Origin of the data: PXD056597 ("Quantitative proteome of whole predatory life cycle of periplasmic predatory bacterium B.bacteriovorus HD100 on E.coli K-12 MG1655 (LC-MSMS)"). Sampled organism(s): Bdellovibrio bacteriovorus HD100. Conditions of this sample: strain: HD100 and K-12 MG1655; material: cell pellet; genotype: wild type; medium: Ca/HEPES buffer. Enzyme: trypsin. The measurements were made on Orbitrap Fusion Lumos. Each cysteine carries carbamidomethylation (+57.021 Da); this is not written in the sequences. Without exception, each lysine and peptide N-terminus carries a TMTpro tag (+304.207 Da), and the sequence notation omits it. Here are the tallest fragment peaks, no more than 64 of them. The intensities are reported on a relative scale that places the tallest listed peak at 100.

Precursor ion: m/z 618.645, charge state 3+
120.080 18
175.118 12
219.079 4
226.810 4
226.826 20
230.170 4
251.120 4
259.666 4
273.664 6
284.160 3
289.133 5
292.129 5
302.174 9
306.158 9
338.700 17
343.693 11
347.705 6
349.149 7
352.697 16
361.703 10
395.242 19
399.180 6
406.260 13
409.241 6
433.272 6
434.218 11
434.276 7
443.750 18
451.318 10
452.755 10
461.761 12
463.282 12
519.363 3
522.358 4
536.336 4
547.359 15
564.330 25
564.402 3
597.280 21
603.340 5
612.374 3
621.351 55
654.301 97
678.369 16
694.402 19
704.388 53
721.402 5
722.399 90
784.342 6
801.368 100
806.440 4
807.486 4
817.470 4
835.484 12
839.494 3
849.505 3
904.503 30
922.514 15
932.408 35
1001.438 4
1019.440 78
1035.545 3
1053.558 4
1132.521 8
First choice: TGTGTISMFGYQMR (high, 99%)
Theoretical neutral mass: 1852.9136 Da
Matched intensity: 74%
Cleavages seen: 13 of 13
Protein match: Thymidylate synthase (thyA, Q6MID2)
Organism: Bdellovibrio bacteriovorus
Stretches of unproven order: none
Peaks accounted for: 120.080 is imm F, 175.118 is y1, 219.079 is int SM, 289.133 is y2-NH3, 292.129 is int YQ, 306.158 is y2, 349.149 is int GYQ, 406.260 is b1, 434.218 is y3, 463.282 is b2, 536.336 is a3, 564.330 is b3, 597.280 is y4, 603.340 is b4-H2O, 621.351 is b4, 654.301 is y5, 694.402 is a5, 704.388 is b5-H2O, 722.399 is b5, 784.342 is y6-NH3, 801.368 is y6, 807.486 is a6, 817.470 is b6-H2O, 835.484 is b6, 904.503 is b7-H2O, 922.514 is b7, 932.408 is y7, 1001.438 is y8-H2O, 1019.440 is y8, 1035.545 is b8-H2O, 1053.558 is b8, 1132.521 is y9